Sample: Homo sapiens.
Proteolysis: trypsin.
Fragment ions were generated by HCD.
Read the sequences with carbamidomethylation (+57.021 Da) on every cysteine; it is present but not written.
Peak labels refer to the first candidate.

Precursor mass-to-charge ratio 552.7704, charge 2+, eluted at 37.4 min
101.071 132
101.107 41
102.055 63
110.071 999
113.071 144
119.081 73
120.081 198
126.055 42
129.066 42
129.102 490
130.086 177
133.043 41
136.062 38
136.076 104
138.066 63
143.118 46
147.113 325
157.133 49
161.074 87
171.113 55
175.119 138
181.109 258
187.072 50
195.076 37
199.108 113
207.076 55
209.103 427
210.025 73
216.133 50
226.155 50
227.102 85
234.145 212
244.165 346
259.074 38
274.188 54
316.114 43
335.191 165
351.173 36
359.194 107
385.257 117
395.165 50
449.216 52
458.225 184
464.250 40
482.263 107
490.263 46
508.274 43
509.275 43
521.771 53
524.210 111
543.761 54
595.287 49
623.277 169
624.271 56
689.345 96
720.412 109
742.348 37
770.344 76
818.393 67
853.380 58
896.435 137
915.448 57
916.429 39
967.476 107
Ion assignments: 147.113 (y1 +K), 234.145 (y2 +S), 335.191 (y3 +T), 482.263 (y4 +F), 896.435 (y8), 967.476 (y9 +A), 209.103 (b2 +HA), 395.165 (b4 +GE), 524.210 (b5 +E), 623.277 (b6 +V), 770.344 (b7 +F), 129.102 (y1-H2O), 130.086 (y1-NH3), 216.133 (y2-H2O), 464.250 (y4-H2O), 853.380 (b8-H2O), 181.109 (a2), 595.287 (a6), 742.348 (a7), 543.761 (prec-H2O 2+), 101.071 (int AG-CO), 129.066 (int AG), 187.072 (int GE), 316.114 (int GEE), 101.107 (K immonium), 102.055 (E immonium), 110.071 (H immonium), 120.081 (F immonium)
Best hit: HAGEEVFTSK - very strong, 99%
Chemical formula: C48H73N13O17 | Intensity explained: 62% | From protein: Transmembrane gamma-carboxyglutamic acid protein 4 (PRRG4, Q9BZD6) | Protein's organism: Homo sapiens | Stretches of unproven order: G3-E4